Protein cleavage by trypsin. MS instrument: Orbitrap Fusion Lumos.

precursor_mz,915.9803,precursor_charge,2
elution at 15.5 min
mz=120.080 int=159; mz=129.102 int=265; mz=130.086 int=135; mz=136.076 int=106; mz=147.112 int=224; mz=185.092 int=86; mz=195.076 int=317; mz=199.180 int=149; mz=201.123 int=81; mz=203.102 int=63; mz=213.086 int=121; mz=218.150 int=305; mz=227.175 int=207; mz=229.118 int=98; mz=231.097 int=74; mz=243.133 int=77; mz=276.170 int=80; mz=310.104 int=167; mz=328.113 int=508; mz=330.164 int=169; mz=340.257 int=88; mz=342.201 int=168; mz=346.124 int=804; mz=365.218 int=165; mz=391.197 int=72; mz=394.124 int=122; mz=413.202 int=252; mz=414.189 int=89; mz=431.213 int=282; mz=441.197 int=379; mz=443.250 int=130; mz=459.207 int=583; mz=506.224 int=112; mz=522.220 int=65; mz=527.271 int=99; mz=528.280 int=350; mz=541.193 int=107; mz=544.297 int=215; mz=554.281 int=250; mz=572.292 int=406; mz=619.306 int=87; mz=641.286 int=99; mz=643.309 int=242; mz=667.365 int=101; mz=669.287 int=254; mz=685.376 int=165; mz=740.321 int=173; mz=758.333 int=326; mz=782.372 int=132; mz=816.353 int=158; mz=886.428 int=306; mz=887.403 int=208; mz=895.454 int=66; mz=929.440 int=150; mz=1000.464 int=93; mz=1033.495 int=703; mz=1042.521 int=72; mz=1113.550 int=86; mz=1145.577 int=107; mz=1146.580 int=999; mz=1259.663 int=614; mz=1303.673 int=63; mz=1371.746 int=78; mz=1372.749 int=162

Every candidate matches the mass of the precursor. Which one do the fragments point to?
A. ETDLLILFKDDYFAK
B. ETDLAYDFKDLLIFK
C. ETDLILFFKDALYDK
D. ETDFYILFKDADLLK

Candidate A, ETDLLILFKDDYFAK. b and y ions that find a matching peak: 17 for A, 5 for B, 9 for C and 3 for D.

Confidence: very strong
Assignments: 120.08 = imm(F); 129.10 = y1-H2O+; 130.09 = y1-NH3+; 136.08 = imm(Y); 147.11 = y1+; 199.18 = int(LL-CO); 201.12 = y2-NH3+; 203.10 = a2+; 213.09 = b2-H2O+; 218.15 = y2+; 227.18 = int(LL); 229.12 = int(DL); 231.10 = b2+; 276.17 = int(FK); 328.11 = b3-H2O+; 330.16 = int(TDL); 340.26 = int(LLI); 342.20 = int(DLL); 346.12 = b3+; 365.22 = y3+; 391.20 = int(FKD); 394.12 = int(DDY); 431.21 = a4+; 441.20 = b4-H2O+; 443.25 = int(TDLL); 459.21 = b4+; 506.22 = int(FKDD); 522.22 = int(KDDY); 528.28 = y4+; 541.19 = int(DDYF); 544.30 = a5+; 554.28 = b5-H2O+; 572.29 = b5+; 643.31 = y5+; 667.37 = b6-H2O+; 685.38 = b6+; 740.32 = y6-H2O+; 758.33 = y6+; 886.43 = y7+; 1033.50 = y8+; 1146.58 = y9+; 1259.66 = y10+; 1303.67 = b11+; 1372.75 = y11+